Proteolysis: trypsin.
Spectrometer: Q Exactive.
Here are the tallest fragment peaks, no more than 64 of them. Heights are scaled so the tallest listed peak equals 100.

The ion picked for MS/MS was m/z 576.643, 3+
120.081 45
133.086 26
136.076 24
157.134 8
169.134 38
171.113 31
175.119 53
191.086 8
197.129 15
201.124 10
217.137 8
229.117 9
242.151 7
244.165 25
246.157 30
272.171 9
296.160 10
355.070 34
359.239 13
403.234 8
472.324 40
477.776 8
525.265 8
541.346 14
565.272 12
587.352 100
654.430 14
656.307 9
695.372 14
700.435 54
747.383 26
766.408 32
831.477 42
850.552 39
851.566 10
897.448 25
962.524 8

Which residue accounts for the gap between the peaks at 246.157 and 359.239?
Observed 113.082, residue mass 113.084, matched to leucine or isoleucine (L/I).

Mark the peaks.
  175.119 y1
  246.157 y2
  359.239 y3
  472.324 y4
  587.352 y5
  700.435 y6
  831.477 y7
  962.524 y8
  171.113 b2
  242.151 b3
  695.372 b8
  766.408 b9
  897.448 b10
  201.124 internal-ID-CO
  229.117 internal-ID
  296.160 internal-PPT
  525.265 internal-PPTTGA

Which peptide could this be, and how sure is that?
LGAPPTTGAMMIDLIAR
Probability: 99%
Likely interfering peptide: HALDQLSIPVLGVLPR (3+, m/z 576.68): y2 272.171, y5 541.346, b5 565.272, y6 654.430, y8 850.552